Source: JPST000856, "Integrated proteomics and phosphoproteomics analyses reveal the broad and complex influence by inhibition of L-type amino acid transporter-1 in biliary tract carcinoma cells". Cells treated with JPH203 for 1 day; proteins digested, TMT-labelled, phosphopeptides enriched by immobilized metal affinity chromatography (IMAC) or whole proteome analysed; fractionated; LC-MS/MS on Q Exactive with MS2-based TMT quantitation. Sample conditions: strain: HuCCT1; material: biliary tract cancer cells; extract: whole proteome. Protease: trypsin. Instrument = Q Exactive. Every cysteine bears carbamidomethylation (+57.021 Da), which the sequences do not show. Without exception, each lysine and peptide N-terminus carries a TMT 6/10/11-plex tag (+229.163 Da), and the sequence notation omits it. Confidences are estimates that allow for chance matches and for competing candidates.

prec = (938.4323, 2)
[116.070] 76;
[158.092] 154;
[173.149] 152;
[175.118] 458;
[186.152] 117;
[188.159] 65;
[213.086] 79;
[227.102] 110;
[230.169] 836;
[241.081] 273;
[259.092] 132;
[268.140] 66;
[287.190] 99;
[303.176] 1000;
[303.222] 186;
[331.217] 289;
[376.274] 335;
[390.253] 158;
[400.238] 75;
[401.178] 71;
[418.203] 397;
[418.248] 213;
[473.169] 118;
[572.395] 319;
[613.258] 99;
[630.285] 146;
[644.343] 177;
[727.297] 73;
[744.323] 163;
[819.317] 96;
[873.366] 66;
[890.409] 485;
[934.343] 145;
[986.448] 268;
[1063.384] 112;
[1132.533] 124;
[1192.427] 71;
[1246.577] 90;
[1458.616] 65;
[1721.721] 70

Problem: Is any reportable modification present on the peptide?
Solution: Yes, as follows: deamidation on Q8.

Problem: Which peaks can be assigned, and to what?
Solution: {"y1-NH3": 158.092, "y1": 175.118, "int PD": 213.086, "int PE": 227.102, "whole tag": 230.169, "y3": 303.176, "a1": 303.222, "b1": 331.217, "a2": 390.253, "b2-H2O": 400.238, "y4-NH3": 401.178, "y4": 418.203, "b2": 418.248, "int PEMD": 473.169, "y6-NH3": 613.258, "y6": 630.285, "b4": 644.343, "y7-NH3": 727.297, "y7": 744.323, "y8": 873.366, "b6": 890.409, "y9": 986.448, "b8": 1132.533, "b9": 1246.577, "y13": 1458.616}

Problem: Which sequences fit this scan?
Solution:
1. TSPEMDIQ(+0.98)NPDDGAR - 99%

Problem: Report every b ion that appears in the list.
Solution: b1, b2, b4, b6, b8 and b9.

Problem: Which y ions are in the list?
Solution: y1, y3, y4, y6, y7, y8, y9 and y13.